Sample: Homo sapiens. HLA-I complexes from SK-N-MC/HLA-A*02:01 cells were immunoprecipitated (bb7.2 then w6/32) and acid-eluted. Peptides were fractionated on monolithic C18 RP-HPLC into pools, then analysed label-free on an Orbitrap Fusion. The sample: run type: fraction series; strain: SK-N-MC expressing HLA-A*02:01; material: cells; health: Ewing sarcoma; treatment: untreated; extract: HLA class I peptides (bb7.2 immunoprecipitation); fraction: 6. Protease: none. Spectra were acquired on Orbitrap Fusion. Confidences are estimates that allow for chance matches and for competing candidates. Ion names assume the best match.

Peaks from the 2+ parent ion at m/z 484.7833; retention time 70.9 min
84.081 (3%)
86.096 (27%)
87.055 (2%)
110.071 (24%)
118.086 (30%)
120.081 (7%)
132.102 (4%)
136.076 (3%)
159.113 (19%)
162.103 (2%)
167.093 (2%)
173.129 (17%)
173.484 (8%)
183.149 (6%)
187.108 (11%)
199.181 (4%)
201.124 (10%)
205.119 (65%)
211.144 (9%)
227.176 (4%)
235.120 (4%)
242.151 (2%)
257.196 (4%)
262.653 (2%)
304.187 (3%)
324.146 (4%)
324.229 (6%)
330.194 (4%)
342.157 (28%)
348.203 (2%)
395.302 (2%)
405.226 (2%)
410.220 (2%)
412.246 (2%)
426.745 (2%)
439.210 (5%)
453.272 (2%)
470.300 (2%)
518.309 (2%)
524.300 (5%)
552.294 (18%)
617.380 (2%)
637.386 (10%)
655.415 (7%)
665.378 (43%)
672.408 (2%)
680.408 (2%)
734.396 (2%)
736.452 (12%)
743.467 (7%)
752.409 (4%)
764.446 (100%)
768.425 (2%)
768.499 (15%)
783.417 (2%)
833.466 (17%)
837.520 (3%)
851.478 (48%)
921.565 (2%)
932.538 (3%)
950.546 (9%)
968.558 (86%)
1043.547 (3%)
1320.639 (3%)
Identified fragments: Imm-L/I 86.096, Imm-H 110.071, y(1) 118.086, Imm-F 120.081, int PL-CO 183.149, y(2)-H2O 187.108, int LL-CO 199.181, y(2) 205.119, int PL 211.144, int LL 227.176, int HP 235.120, y(3) 304.187, b(3)-H2O 324.146, int PLL 324.229, b(3) 342.157, int HPL 348.203, int GHPL 405.226, b(4) 439.210, a(5) 524.300, b(5) 552.294, a(6) 637.386, b(6) 665.378, a(7) 736.452, b(7) 764.446, b(8)-H2O 833.466, b(8) 851.478, parent 968.558
What it could be:
* FGHPLLVSV (99%)
Monoisotopic mass: 967.5491 Da; Bonds covered: 6 of 8; Organism: Homo sapiens; Precursor neutral mass: 967.552 Da